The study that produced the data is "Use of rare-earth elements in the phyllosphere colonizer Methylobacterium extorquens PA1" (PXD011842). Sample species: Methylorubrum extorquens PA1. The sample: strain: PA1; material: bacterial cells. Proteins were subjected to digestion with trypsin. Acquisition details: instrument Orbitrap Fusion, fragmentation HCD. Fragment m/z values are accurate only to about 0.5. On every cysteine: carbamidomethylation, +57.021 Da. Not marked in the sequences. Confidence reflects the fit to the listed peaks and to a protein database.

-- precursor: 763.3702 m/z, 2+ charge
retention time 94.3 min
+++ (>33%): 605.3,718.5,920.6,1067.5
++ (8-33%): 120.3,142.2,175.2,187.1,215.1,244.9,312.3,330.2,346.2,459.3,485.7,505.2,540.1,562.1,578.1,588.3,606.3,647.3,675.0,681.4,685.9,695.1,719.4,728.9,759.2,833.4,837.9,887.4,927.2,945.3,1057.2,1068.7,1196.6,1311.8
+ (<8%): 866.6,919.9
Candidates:
- ITDEFSDLPWFR, secure
Formula: C72H100N16O21
Matched intensity: 65%
Precursor neutral mass: 1524.726 Da
Order not shown by the fragments: I1-T2, P9-F11
Marked peaks:
- imm. F, 120.3
- y1, 175.2
- a2, 187.1
- b2, 215.1
- b3-H2O, 312.3
- b3, 330.2
- b4, 459.3
- b5-H2O or y4-NH3, 588.3
- y4, 605.3
- y5, 718.5
- y5+i, 719.4
- y6, 833.4
- y7, 920.6
- y8, 1067.5
- y8+i, 1068.7
- y9, 1196.6
- y10, 1311.8